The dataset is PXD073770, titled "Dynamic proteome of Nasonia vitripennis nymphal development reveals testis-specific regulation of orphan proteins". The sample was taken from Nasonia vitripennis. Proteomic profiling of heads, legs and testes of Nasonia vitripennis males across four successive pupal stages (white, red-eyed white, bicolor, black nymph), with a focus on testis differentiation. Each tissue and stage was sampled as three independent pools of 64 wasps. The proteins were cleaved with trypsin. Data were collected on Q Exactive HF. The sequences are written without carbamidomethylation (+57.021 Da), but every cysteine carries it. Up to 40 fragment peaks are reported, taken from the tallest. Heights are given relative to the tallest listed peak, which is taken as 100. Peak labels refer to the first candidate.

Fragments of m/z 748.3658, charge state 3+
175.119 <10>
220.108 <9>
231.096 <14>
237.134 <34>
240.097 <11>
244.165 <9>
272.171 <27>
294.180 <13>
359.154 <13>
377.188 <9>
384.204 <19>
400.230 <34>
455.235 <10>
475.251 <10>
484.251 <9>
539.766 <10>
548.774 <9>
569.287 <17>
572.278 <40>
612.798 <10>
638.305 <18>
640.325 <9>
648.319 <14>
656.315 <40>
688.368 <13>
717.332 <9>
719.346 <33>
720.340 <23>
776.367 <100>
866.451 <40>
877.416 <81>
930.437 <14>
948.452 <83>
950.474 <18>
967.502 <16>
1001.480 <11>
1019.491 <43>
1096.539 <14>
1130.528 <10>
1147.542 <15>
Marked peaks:
175.119: y1
272.171: y2
400.230: y3
572.278: y5
719.346: y6
776.367: y7
877.416: y8
948.452: y9
1019.491: y10
1147.542: y11
930.437: y19^2
237.134: b2
384.204: b3
455.235: b4
569.287: b6
656.315: b7
377.188: b8^2
866.451: b9
967.502: b10
484.251: b10^2
1096.539: b11
548.774: b11^2
612.798: b12^2
648.319: b13^2
1001.480: y10-H2O
1130.528: y11-NH3
638.305: b7-H2O
475.251: b10-H2O^2
539.766: b11-H2O^2
231.096: int(TE)
359.154: int(TEQ)
640.325: int(PLTEQA)
ID: VHFAGGSPLTEQAATGFGDQPR
Match probability: 0.99
Modified residues: none
Calculated mass: 2242.0767 Da
Error: -0.5 ppm
Bond coverage: 18 of 21
Protein match: Motile sperm domain-containing protein 2 (A0A7M6UF45)
Position in protein: 258-279
Residues whose order the peaks leave open: V1-H2, G18-D19